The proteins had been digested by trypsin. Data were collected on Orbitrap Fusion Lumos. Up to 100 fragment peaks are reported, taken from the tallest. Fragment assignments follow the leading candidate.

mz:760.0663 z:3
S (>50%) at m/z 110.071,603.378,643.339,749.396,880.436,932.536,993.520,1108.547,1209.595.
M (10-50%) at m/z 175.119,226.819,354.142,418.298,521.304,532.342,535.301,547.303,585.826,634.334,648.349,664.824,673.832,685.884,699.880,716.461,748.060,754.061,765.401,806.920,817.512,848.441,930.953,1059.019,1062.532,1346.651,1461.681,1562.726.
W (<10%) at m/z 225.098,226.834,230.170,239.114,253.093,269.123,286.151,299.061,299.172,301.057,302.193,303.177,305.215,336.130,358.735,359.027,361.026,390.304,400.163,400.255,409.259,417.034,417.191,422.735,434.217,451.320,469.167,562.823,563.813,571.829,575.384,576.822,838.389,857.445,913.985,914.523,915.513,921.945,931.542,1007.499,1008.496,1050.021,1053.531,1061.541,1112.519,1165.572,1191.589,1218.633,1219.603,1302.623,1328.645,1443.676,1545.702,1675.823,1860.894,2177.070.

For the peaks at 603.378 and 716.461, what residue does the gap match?
Spacing 113.083 -> leucine or isoleucine (L/I), residue mass 113.084.

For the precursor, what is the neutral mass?
2277.177 Da, where the mass equals 3 times (m/z − 1.00728).

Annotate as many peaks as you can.
175.119 y1 +R, 303.177 y2 +Q, 434.217 y3 +M, 547.303 y4 +L, 648.349 y5 +T, 749.396 y6 +T, 880.436 y7 +M, 993.520 y8 +L, 1108.547 y9 +D, 1209.595 y10 +T, 1346.651 y11 +H, 673.832 y11^2+, 1461.681 y12 +D, 1562.726 y13 +T, 1675.823 y14 +L, 1860.894 y16 +NA, 930.953 y16^2+, 418.298 b1 +(tmtpro)-I, 532.342 b2 +N, 603.378 b3 +A, 716.461 b4 +L, 817.512 b5 +T, 932.536 b6 +D, 535.301 b7^2+ +H, 585.826 b8^2+ +T, 643.339 b9^2+ +D, 699.880 b10^2+ +L, 765.401 b11^2+ +M, 286.151 y2-NH3, 417.191 y3-NH3, 1191.589 y10-H2O, 1328.645 y11-H2O, 664.824 y11-H2O^2+, 1443.676 y12-H2O, 1545.702 y13-NH3, 921.945 y16-H2O^2+, 914.523 b6-H2O, 915.513 b6-NH3, 576.822 b8-H2O^2+, 634.334 b9-H2O^2+, 806.920 b12-H2O^2+, 857.445 b13-H2O^2+, 913.985 b14-H2O^2+, 390.304 a1, 575.384 a3, 754.061 precursor-H2O^3+, 225.098 DH-CO internal, 239.114 HT internal, 253.093 DH internal, 299.172 NAL internal, 336.130 TDH-H2O internal, 354.142 TDH internal, 469.167 DHTD internal, 110.071 imm H, 305.215 intact tag

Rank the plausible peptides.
{"(tmtpro)-INALTDHTDLMTTLMQR": "confident"}